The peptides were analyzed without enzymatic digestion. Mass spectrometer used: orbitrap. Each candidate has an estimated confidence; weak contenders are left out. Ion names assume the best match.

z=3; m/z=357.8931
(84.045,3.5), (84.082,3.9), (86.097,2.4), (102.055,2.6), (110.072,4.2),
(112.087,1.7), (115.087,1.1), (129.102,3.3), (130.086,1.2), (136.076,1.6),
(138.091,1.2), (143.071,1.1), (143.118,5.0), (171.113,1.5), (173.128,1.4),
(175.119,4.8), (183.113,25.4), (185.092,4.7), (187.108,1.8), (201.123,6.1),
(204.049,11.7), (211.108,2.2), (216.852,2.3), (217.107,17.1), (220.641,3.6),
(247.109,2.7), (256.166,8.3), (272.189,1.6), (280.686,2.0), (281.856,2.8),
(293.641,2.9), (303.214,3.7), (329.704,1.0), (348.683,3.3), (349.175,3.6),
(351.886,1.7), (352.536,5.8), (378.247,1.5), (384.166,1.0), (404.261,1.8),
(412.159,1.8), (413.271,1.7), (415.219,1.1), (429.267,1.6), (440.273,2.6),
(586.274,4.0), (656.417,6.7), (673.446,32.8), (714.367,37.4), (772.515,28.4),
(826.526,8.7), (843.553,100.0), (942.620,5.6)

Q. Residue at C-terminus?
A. Residue: arginine (R).

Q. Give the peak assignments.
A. 175.119 y1 +R | 404.261 y3 +KT | 280.686 y4^2 +R | 673.446 y5 +L | 772.515 y6 +V | 843.553 y7 +A | 281.856 y7^3 | 942.620 y8 +V | 656.417 y5-NH3 | 378.247 y6-NH3^2 | 826.526 y7-NH3 | 413.271 y7-H2O^2 | 211.108 b2-H2O | 440.273 b8-H2O^2 | 102.055 a1 | 201.123 a2 | 351.886 prec-H2O^3 | 143.118 VA-CO internal | 171.113 VA internal | 84.045 imm E-H2O | 84.082 imm K-NH3 | 86.097 imm L/I | 112.087 imm R-NH3

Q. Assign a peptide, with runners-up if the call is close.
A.
#1 EVAVLRKTR (99%)